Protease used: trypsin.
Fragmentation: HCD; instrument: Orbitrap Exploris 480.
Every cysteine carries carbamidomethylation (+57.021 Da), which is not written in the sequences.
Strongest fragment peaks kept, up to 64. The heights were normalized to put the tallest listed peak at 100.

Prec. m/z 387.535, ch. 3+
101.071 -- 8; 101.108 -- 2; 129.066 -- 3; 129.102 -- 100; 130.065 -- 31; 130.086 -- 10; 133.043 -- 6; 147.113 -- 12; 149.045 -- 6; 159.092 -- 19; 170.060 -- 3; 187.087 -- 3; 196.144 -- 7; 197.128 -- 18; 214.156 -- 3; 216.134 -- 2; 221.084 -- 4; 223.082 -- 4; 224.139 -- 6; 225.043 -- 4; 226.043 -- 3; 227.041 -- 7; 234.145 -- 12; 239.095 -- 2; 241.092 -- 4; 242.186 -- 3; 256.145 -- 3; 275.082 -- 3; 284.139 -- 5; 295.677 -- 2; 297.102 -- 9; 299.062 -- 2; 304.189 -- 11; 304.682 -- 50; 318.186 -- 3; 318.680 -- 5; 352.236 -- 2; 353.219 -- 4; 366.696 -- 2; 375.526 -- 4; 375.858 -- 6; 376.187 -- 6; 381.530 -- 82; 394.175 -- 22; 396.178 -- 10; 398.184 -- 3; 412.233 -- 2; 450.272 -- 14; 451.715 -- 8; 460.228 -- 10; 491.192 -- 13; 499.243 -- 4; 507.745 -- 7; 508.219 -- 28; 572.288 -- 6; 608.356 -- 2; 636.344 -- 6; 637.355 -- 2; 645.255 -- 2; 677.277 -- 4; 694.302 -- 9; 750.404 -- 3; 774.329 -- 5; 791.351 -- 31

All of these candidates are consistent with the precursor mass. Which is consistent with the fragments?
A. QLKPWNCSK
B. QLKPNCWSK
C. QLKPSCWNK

A.

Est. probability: 0.99
Peak identities:
- 129.10: y1-H2O
- 381.53: p-H2O³⁺
- 791.35: y6
- 508.22: y4
- 394.18: y3
- 159.09: Imm-W
- 450.27: b4-NH3
- 491.19: y4-NH3
- 147.11: y1
- 234.15: y2
- 396.18: y6²⁺
- 130.09: y1-NH3
- 460.23: y7²⁺
- 694.30: y5
- 101.07: a1
- 451.72: y7-NH3²⁺
- 507.75: b8²⁺
- 224.14: b2-H2O
- 636.34: b5-NH3
- 133.04: Imm-C(cam)
- 774.33: y6-NH3
- 284.14: PW internal
- 318.68: b5-NH3²⁺
- 677.28: y5-NH3
- 353.22: b3-NH3
- 275.08: NC internal
- 398.18: PWN internal
- 214.16: a2
- 256.15: PW-CO internal
- 318.19: b5-H2O²⁺
- 242.19: LK internal
- 412.23: KPW internal
- 352.24: b3-H2O
- 216.13: y2-H2O
- 101.11: Imm-K